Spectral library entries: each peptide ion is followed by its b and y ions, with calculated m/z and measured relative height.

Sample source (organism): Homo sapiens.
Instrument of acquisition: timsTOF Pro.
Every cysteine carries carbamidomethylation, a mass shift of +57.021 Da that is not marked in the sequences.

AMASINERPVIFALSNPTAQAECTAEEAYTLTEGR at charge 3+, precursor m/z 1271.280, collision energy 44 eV
462.231 57 y4
676.362 100 y6
839.426 66 y7
873.425 76 b8
910.463 23 y8
1039.505 56 y9
1092.068 71 b21 2+
1156.589 52 b22 2+
1168.548 50 y10
1236.604 58 b23 2+

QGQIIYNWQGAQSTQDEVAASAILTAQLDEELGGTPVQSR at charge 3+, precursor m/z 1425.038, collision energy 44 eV
390.210 59 y3
540.314 58 b5
586.331 86 y5
744.400 48 y7
801.421 55 y8
914.505 7 y9
1078.563 100 y21 2+
1131.558 35 b9
1287.618 33 y12

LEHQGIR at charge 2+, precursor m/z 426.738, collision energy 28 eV
345.224 61 y3
473.283 50 y4
565.273 60 b5
610.342 100 y5
739.385 47 y6

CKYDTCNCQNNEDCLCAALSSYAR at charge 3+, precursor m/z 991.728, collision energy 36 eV
471.676 100 b7 2+
496.251 76 y4
567.223 27 b4
583.283 61 y5
668.271 57 b5
693.811 42 y12 2+
696.367 67 y6
767.405 58 y7
794.285 93 b12 2+
828.302 38 b6
838.442 36 y8
851.798 73 b13 2+
988.356 70 b15 2+
998.472 46 y9
1016.419 70 y17 2+
1111.556 77 y10
1139.408 64 b18 2+
1271.587 56 y11

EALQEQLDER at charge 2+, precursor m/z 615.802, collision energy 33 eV
304.162 100 y2
314.171 64 b3
419.188 56 y3
442.230 86 b4
532.273 54 y4
571.272 68 b5
660.331 51 y5
789.374 63 y6
917.432 99 y7
1030.516 35 y8

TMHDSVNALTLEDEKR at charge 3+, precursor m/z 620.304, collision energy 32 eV
303.214 89 y2
370.154 27 b3
432.257 33 y3
445.733 9 y7 2+
485.181 35 b4
535.750 4 b10 2+
547.283 32 y4
572.213 32 b5
671.282 42 b6
676.326 38 y5
745.378 37 y13 2+
785.325 38 b7
789.410 31 y6
813.908 63 y14 2+
856.362 36 b8
890.458 100 y7
969.446 47 b9
1003.542 52 y8
1074.579 13 y9
1374.722 33 y12

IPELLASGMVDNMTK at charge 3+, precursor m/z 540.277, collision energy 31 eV
248.160 55 y2
453.271 49 b4
493.244 100 y4
566.355 23 b5
608.271 32 y5
707.339 24 y6
781.445 17 b8
982.433 33 y9

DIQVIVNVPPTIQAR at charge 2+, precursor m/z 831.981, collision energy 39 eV
357.177 100 b3
456.245 91 b4
569.329 51 b5
668.398 77 b6
782.441 70 b7
782.452 57 y7
881.509 44 b8
995.563 86 y9
1094.632 45 y10

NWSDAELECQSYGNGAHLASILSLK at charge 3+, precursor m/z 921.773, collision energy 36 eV
301.130 96 b2
388.162 36 b3
460.313 51 y4
491.308 92 y9 2+
503.188 100 b4
555.338 66 y11 2+
574.226 53 b5
660.429 36 y6
703.268 68 b6
731.466 81 y7
816.352 63 b7
844.550 49 y8
1483.579 7 b12

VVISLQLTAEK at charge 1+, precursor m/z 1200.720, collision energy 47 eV
448.240 48 y4
561.324 64 y5
753.487 100 b7
854.535 98 b8
925.572 88 b9